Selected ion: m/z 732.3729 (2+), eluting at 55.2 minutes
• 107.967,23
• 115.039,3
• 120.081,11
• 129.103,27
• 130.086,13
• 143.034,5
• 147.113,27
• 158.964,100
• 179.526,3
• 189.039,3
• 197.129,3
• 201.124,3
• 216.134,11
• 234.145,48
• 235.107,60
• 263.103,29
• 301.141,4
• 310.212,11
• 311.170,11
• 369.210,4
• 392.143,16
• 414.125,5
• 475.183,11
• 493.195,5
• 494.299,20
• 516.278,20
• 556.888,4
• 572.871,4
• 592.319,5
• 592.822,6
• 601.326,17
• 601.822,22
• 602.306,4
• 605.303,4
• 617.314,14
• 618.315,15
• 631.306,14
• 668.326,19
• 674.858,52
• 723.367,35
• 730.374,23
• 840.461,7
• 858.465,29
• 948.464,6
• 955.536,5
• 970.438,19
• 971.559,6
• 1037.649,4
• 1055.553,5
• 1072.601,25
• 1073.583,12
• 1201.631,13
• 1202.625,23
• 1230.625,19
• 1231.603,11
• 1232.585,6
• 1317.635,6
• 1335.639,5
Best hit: DFETLKVDFLSK + a sodium ion in place of a proton (+21.982 Da) (site open) (0.90)
Protein: Glutathione S-transferase class-mu 26 kDa isozyme (P08515)
Position in protein: 114-125
Protein's organism: Schistosoma japonicum
Measured neutral mass: 1462.731 Da
Labelled peaks: 120.081 immonium F, 129.103 y1-H2O, 130.086 y1-NH3, 147.113 y1, 201.124 int LS, 216.134 y2-H2O, 234.145 y2, 235.107 a2, 263.103 b2, 392.143 b3, 475.183 b4-H2O, 493.195 b4, 494.299 y4, 592.319 y10-H2O^2, 592.822 y10-NH3^2, 601.326 y10^2, 631.306 y5, 674.858 y11^2, 723.367 parent-H2O^2, 730.374 y6, 840.461 y7-H2O, 858.465 y7, 970.438 b8, 971.559 y8, 1072.601 y9, 1201.631 y10, 1317.635 b11

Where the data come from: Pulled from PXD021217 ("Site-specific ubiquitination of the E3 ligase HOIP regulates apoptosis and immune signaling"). This sample is of Homo sapiens origin. Sample details: strain: HEK293T; material: cells; extract: GST-linear TUBE pulldown, in-gel tryptic digest. Digestion was done with trypsin. Fragmentation was carried out by HCD, with Q Exactive as the instrument.